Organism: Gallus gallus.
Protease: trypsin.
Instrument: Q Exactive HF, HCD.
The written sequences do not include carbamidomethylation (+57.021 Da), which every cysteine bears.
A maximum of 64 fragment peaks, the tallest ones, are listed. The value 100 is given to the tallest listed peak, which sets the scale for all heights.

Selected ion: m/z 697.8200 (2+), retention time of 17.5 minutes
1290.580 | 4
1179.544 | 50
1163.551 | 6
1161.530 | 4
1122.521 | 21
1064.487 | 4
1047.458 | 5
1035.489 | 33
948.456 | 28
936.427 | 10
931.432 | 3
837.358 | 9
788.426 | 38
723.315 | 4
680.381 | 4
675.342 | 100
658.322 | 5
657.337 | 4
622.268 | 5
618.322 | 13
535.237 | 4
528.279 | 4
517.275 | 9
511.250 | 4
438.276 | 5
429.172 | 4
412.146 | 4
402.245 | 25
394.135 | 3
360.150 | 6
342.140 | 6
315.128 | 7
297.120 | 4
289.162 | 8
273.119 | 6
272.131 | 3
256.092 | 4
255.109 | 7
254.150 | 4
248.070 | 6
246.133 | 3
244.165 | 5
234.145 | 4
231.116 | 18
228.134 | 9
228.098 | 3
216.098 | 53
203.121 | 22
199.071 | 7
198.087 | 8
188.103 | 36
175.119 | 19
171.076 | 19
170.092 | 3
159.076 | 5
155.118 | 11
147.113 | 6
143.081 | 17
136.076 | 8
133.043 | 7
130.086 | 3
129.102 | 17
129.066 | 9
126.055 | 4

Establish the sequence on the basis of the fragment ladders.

The precursor is at m/z 697.8200, its charge is 2+, and its neutral mass is 1393.625 Da.

Starting from water plus a proton (19.018), the y series reads from the C-terminus:
y1 175.119: +156.101 = R
y2 289.162: +114.043 = N
y3 402.245: +113.083 = L/I
y4 517.275: +115.030 = D
y5 618.322: +101.047 = T
y6 675.342: +57.020 = G
y7 788.426: +113.084 = L/I
y8 948.456: +160.030 = C(+57.02)
y9 1035.489: +87.033 = S
y10 1122.521: +87.032 = S
y11 1179.544: +57.023 = G
From the last y ion up to MH+: 215.09 = a mass that would fit N + T, or Q + S

The b ions, taken from the N-terminus, build up from a proton (1.007):
b2 216.098: +215.091 = a mass that would fit N + T, or Q + S
b3 273.119: +57.021 = G
b4 360.150: +87.031 = S

Putting the steps together: [gap 215.091]GSSCLGTDLNR. This is not a full sequence. I and L are not distinguished.

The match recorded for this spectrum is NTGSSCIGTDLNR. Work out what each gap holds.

215.091: NT, 215.091 by calculation
Whole peptide: calculated 1393.626 Da, measured 1393.625.

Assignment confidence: near certain
Assignments: imm. C(cam) (133.043), int. TG (159.076), y1 (175.119), a2 (188.103), b2-H2O (198.087), b2-NH3 (199.071), b2 (216.098), int. LN (228.134), int. SC (248.070), b3-H2O (255.109), b3-NH3 (256.092), b3 (273.119), y2 (289.162), b4-H2O (342.140), b4 (360.150), y3 (402.245), b5-H2O (429.172), y4 (517.275), y5 (618.322), y6-H2O (657.337), y6-NH3 (658.322), y6 (675.342), y7 (788.426), y8-NH3 (931.432), y8 (948.456), y9 (1035.489), y10 (1122.521), y11-H2O (1161.530), y11 (1179.544)